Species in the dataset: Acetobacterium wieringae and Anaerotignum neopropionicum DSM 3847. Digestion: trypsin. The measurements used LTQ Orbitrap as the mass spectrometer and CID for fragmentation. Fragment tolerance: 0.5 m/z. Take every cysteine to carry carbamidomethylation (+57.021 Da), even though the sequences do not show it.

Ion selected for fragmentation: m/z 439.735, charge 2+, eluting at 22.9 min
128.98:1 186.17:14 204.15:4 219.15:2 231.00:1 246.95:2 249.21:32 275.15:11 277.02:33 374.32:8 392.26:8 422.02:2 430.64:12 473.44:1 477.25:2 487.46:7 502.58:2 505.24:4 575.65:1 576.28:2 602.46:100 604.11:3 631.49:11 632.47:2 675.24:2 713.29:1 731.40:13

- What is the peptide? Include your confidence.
  FEDLVAGK
Certainty: confident

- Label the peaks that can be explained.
  186.17: y2-H2O
204.15: y2
249.21: a2
275.15: y3
277.02: b2
374.32: y4
392.26: b3
430.64: prec-H2O++
477.25: a4
487.46: y5
505.24: b4
602.46: y6
604.11: b5
675.24: b6
731.40: y7

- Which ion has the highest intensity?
  m/z 602.46, ion y6, the last 6 residues (DLVAGK), charge 1+.

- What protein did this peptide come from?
  Iron-containing alcohol dehydrogenase (FXB42_01820, A0A5D0WWM4, Acetobacterium wieringae), residues 115 to 122.

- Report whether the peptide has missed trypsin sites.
  It has none.